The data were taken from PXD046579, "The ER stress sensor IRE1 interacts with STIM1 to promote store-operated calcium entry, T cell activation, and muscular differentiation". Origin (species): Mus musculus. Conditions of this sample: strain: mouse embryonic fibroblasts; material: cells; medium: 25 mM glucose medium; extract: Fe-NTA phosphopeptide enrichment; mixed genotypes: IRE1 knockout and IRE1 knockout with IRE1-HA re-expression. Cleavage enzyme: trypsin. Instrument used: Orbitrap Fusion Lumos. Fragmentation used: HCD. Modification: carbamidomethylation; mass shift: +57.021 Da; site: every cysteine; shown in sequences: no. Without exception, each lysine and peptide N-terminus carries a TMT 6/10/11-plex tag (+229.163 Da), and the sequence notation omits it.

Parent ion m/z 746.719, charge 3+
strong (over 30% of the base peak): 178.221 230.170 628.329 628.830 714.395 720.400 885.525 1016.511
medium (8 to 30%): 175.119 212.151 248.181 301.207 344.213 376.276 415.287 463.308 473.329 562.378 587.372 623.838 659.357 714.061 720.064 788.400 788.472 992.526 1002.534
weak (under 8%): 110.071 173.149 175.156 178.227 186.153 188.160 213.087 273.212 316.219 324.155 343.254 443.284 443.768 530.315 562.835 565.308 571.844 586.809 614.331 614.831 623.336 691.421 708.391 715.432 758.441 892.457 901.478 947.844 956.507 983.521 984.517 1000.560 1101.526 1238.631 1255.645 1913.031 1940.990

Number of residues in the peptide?
A total of 15 residues.

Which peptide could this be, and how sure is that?
NVSEELDRT[Phospho]PPEVSK 99%

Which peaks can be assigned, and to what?
230.170 tag ion
316.219 a1
324.155 int(PPE)
344.213 b1
376.276 y1
415.287 a2
443.284 b2
463.308 y2
530.315 b3
562.378 y3
562.835 y8-98^2
586.809 b8^2
628.329 b9-98^2
628.830 b9-98^2 isotope
659.357 b4
691.421 y4
714.061 precursor-98^3
788.400 b5
788.472 y5
885.525 y6
901.478 b6
1016.511 b7
1255.645 b9-98

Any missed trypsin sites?
Yes: after R8 (1 in all).

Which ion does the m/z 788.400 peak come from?
The signal at m/z 788.400 corresponds to b5, namely the first 5 residues (NVSEE), charge 1+.